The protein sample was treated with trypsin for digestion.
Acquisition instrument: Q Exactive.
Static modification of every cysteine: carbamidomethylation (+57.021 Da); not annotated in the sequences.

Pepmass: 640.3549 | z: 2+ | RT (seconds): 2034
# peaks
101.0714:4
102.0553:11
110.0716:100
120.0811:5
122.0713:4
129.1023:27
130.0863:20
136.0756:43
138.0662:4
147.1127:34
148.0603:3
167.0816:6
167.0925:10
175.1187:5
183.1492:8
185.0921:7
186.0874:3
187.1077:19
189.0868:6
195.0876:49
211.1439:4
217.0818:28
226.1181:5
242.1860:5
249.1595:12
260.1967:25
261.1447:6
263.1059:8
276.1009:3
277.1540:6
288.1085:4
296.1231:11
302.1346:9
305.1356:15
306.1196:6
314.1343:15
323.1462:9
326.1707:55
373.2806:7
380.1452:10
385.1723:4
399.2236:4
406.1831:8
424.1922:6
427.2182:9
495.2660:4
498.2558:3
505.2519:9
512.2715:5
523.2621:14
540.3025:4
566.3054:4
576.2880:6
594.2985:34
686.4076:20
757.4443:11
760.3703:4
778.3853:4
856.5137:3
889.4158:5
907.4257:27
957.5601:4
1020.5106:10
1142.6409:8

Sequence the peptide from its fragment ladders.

Neutral precursor mass: 1278.695 Da, from m/z 640.3549 at charge 2+.

y ions in order from the C-terminus, measured from water plus a proton (19.018):
y1 147.1127: +128.0949 = K
y2 260.1967: +113.0840 = L/I
y3 373.2806: +113.0839 = L/I
y 686.4076: +313.1270 = a gap (residues unknown)
y 757.4443: +71.0367 = A
y 856.5137: +99.0694 = V
y 957.5601: +101.0464 = T
y 1142.6409: +185.0808 = a gap (could be A + N, or G + Q, in either order)
Remaining mass between the last y ion and MH+: 137.06 = H

Beginning at a proton (1.007), read the b ions from the N-terminus:
b2 195.0876: +194.0803 = a gap (could be G + H, in either order)
b3 323.1462: +128.0586 = Q
b4 424.1922: +101.0460 = T
b5 523.2621: +99.0699 = V
b6 594.2985: +71.0364 = A
b8 778.3853: +184.0868 = a gap (could be P + S, in either order)
b9 907.4257: +129.0404 = E
b10 1020.5106: +113.0849 = L/I
Subtracting water and the last b ion from MH+: 241.18 = a gap (could be K + L/I, in either order)

From b 195.0876, y 1142.6409 and the neutral mass: 57.02 = G

Putting the steps together: HGQTVA{184.0868}ELLK. This is not a full sequence. Leu and Ile weigh the same, so both are written L.

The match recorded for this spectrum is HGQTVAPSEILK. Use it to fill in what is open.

184.0868 = PS (calculated 184.085)
Total: 1278.693 Da calculated, 1278.695 Da from the precursor.

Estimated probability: 0.99
Interpreted peaks:
101.07,Q immonium
102.06,E immonium
110.07,H immonium
129.10,y1-H2O
130.09,y1-NH3
147.11,y1
167.08,int. PS-H2O
167.09,a2
185.09,int. PS
186.09,int. GQ
189.09,int. SE-CO
195.09,b2
217.08,int. SE
242.19,y2-H2O
260.20,y2
296.12,int. PSE-H2O
305.14,b3-H2O
306.12,b3-NH3
314.13,int. PSE
323.15,b3
373.28,y3
385.17,int. APSE
406.18,b4-H2O
424.19,b4
427.22,int. PSEI
495.27,a5
505.25,b5-H2O
523.26,b5
540.30,int. PSEIL
566.31,a6
576.29,b6-H2O
594.30,b6
686.41,y6
757.44,y7
760.37,b8-H2O
778.39,b8
856.51,y8
889.42,b9-H2O
907.43,b9
957.56,y9
1020.51,b10
1142.64,y11